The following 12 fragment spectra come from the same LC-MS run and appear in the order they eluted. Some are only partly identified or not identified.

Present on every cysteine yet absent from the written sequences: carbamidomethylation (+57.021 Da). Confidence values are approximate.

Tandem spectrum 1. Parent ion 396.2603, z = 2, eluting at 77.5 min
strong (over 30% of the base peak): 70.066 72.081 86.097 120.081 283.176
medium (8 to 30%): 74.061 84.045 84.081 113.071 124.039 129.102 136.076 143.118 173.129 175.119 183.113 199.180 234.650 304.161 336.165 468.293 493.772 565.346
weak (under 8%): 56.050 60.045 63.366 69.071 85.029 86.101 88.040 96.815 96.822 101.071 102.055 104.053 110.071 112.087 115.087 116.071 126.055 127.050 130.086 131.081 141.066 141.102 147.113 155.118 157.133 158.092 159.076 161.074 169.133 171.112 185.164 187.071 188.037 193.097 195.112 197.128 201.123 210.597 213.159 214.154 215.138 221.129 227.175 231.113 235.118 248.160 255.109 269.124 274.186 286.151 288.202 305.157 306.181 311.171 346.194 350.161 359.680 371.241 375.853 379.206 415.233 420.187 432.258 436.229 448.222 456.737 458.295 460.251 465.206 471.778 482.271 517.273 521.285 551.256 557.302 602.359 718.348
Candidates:
1) ILPPPVR	weak, 55%
2) anything else	weak, 45%
Peak identities:
- 70.07: immonium P
- 72.08: immonium V
- 86.10: immonium L/I
- 112.09: immonium R-NH3
- 158.09: y(1)-NH3
- 169.13: int(PV-CO)
- 175.12: y(1)
- 195.11: int(PP)
- 197.13: int(PV)
- 199.18: a(2)
- 227.18: b(2)
- 234.65: y(4) 2+
- 274.19: y(2)
- 283.18: y(5) 2+
- 371.24: y(3)
- 468.29: y(4)
- 565.35: y(5)

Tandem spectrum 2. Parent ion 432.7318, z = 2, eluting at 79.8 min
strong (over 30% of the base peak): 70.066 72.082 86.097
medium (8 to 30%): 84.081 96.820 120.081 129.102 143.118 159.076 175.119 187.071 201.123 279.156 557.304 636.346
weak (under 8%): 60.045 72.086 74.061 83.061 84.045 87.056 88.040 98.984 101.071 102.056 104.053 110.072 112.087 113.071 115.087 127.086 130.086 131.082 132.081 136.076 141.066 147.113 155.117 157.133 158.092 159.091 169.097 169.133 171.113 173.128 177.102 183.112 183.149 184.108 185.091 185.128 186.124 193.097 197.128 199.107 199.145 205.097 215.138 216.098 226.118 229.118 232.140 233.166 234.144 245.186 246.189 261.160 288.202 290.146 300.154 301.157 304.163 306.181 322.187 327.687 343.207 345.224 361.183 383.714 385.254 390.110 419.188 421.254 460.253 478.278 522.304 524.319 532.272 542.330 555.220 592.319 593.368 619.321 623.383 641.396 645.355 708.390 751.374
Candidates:
1) LDNTVFR	strong, 95%
Theoretical neutral mass: 863.4501 Da
Stretches of unproven order: none
Peak identities:
- 72.08: immonium V
- 74.06: immonium T
- 86.10: immonium L/I
- 87.06: immonium N
- 88.04: immonium D
- 112.09: immonium R-NH3
- 120.08: immonium F
- 158.09: y(1)-NH3
- 175.12: y(1)
- 201.12: a(2)
- 216.10: int(NT)
- 229.12: b(2)
- 322.19: y(2)
- 421.25: y(3)
- 522.30: y(4)
- 619.32: y(5)-NH3
- 636.35: y(5)
- 751.37: y(6)
Probable second peptide in the scan: KQLATVVPVEGR, 3+, precursor 432.93. Ions: y(2) 232.14, y(3) 361.18, y(4) 460.25, b(5) 542.33, y(5) 557.30, b(6) 641.40

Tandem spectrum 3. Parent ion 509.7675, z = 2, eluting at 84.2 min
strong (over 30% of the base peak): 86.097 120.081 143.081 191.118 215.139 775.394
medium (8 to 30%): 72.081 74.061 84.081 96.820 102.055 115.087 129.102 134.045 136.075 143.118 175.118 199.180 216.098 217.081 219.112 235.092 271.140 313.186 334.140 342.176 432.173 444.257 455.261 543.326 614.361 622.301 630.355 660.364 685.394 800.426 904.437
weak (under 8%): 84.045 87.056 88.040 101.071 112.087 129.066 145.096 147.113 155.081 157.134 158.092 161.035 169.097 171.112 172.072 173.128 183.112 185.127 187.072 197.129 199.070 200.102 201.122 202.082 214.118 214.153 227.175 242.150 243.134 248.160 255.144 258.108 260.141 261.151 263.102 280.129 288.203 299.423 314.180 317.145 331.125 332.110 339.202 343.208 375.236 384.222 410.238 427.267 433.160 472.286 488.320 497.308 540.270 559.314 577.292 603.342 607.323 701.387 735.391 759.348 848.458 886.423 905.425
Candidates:
1) AFDAAVTAPR	strong, 95%
Theoretical neutral mass: 1017.5243 Da
Stretches of unproven order: A1-F2, A8-P9
Peak identities:
- 72.08: immonium V
- 74.06: immonium T
- 88.04: immonium D
- 112.09: immonium R-NH3
- 120.08: immonium F
- 158.09: y(1)-NH3
- 175.12: y(1)
- 191.12: a(2)
- 219.11: b(2)
- 242.15: int(AAV)
- 255.14: y(2)-NH3
- 258.11: int(DAA)
- 334.14: b(3)
- 343.21: y(3)
- 444.26: y(4)
- 543.33: y(5)
- 614.36: y(6)
- 685.39: y(7)
- 800.43: y(8)

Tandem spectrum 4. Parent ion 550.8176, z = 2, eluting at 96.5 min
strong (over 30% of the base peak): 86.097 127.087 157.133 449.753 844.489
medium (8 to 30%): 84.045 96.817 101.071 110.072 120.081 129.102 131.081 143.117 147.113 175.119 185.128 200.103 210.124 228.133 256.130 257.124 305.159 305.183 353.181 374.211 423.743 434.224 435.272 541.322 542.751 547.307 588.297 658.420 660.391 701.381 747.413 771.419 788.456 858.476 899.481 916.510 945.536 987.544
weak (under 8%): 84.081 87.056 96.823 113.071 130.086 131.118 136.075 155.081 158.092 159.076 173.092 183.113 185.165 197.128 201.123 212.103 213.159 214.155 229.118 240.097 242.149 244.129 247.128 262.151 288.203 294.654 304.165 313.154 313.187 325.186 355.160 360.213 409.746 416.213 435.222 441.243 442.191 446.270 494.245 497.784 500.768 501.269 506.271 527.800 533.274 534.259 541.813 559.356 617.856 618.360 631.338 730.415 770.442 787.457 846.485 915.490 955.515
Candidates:
1) LAQQLLESAK	very strong, 99%
Theoretical neutral mass: 1099.6237 Da
Stretches of unproven order: S8-A9
Peak identities:
- 84.05: immonium E-H2O
- 84.08: immonium K-NH3
- 86.10: immonium L/I
- 101.07: immonium Q
- 129.10: y(1)-H2O
- 130.09: y(1)-NH3
- 147.11: y(1)
- 157.13: a(2)
- 185.13: b(2)
- 201.12: y(2)-NH3
- 305.18: y(3)
- 313.19: b(3)
- 416.21: y(4)-H2O
- 434.22: y(4)
- 441.24: b(4)
- 449.75: y(8)-H2O 2+
- 541.81: p-H2O 2+
- 547.31: y(5)
- 660.39: y(6)
- 770.44: y(7)-H2O
- 771.42: y(7)-NH3
- 788.46: y(7)
- 899.48: y(8)-NH3
- 916.51: y(8)
- 987.54: y(9)

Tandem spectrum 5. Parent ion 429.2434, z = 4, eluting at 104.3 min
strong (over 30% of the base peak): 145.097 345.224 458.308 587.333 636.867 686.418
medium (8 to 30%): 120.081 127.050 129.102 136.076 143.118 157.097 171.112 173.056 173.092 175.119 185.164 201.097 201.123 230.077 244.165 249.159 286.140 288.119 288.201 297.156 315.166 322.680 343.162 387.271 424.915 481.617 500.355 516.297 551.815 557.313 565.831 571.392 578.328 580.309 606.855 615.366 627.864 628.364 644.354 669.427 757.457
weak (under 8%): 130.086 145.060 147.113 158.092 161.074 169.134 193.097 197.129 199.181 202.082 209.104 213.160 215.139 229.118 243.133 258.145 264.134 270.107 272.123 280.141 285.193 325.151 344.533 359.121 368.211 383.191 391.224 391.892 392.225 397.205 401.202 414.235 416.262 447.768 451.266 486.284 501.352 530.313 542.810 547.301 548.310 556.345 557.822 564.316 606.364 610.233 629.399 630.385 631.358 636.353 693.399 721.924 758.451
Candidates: no peptide assigned

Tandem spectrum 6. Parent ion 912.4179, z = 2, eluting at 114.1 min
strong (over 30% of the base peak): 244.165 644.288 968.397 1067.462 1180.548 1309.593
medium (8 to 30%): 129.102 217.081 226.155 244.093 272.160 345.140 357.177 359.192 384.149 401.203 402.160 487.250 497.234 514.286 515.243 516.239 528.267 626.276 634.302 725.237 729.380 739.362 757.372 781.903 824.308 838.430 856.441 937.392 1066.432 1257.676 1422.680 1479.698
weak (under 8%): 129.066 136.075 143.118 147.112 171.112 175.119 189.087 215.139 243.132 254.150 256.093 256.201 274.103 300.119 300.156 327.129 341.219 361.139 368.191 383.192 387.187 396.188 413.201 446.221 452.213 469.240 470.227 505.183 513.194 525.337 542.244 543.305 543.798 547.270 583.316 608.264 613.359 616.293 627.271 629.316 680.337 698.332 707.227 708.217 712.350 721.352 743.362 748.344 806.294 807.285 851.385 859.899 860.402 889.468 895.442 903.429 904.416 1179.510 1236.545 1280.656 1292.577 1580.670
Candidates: no peptide assigned

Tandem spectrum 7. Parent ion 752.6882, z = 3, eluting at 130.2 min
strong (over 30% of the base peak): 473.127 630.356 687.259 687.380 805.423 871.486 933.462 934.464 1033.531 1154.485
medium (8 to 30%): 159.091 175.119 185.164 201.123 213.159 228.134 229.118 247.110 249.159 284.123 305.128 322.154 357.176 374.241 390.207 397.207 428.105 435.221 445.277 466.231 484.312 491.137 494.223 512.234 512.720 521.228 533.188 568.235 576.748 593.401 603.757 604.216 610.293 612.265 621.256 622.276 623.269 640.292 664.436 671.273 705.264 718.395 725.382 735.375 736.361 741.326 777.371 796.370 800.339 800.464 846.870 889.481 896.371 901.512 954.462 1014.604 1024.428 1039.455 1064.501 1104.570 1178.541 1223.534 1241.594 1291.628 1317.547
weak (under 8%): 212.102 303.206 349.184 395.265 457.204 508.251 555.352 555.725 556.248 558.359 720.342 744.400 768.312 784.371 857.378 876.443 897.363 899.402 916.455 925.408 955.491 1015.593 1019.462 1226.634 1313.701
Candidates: unassigned

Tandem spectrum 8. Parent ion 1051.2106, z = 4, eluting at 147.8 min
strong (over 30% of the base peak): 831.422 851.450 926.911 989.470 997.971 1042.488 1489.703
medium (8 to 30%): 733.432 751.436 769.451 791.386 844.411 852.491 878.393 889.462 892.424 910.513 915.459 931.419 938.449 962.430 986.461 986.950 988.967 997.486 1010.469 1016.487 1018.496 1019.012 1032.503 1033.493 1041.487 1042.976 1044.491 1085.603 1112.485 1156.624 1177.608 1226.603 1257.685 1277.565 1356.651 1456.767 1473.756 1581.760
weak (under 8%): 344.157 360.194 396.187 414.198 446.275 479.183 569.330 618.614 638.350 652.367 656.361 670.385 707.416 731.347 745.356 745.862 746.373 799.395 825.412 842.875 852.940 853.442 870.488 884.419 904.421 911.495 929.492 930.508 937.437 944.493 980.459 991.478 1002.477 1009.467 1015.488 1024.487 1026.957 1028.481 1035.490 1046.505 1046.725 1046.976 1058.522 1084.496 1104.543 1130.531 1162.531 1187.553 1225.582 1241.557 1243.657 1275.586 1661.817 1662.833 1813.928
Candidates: no peptide assigned

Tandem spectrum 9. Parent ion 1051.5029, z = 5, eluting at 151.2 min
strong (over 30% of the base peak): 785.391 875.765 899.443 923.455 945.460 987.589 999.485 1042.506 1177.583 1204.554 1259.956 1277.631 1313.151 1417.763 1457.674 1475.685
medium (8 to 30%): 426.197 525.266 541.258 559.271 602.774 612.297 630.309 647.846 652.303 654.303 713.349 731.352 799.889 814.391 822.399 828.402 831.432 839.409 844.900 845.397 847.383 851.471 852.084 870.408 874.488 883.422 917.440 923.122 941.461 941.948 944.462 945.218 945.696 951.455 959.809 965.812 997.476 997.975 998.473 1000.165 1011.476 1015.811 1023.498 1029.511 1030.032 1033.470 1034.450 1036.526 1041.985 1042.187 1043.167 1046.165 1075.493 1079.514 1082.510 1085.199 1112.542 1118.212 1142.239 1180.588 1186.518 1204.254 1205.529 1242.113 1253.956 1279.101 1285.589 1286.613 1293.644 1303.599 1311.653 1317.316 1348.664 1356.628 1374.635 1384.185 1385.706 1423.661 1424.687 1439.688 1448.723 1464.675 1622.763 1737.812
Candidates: none found

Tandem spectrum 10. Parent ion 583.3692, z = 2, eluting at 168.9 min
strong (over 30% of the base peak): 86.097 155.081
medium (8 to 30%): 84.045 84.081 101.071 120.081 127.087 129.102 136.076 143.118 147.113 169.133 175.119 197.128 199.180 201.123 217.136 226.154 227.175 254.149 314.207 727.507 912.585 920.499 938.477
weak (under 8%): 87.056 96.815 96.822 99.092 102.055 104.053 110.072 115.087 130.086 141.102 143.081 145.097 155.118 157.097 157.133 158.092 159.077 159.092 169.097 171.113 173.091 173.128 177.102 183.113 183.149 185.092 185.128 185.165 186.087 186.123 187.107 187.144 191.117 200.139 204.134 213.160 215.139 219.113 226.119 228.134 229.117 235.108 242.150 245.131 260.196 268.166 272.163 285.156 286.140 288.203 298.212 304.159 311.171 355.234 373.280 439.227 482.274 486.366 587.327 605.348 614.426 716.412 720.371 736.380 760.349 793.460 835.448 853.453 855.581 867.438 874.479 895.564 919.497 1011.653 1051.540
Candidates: no confident match
Part of the spectrum fits: LLAFDAVM[Oxidation]LR, 2+, precursor 582.83. Ions: y(1) 175.12, b(2) 227.18, y(2) 288.20, b(3) 298.21, y(5) 605.35, y(6) 720.37, y(7) 867.44, y(8) 938.48

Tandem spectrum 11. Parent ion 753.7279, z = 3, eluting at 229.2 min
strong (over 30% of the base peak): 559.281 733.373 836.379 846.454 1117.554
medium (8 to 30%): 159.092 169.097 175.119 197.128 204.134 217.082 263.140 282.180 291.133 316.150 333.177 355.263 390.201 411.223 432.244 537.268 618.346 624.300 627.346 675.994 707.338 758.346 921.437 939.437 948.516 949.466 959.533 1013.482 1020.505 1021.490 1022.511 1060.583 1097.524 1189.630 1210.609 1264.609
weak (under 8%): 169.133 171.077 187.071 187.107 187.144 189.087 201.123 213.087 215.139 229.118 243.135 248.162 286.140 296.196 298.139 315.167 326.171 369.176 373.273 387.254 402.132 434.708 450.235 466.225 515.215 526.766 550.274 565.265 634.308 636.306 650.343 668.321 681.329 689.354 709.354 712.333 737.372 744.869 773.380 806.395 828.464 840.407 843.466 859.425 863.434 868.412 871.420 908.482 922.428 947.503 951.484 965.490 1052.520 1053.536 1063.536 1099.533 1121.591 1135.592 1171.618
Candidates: not identified

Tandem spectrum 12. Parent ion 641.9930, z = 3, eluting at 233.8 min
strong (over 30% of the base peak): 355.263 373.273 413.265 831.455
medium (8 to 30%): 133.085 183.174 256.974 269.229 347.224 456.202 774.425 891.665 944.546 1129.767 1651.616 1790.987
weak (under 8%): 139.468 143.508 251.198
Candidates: unknown

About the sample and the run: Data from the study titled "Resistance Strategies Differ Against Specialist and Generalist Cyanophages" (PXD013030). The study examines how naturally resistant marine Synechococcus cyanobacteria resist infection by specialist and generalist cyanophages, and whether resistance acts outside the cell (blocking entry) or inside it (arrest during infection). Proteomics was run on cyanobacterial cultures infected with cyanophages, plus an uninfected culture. Recorded for this sample: organism: Synechococcus; treatment: cyanophage infection. Enzymatic digestion was performed using trypsin. MS2 spectra: HCD, acquired on Q Exactive.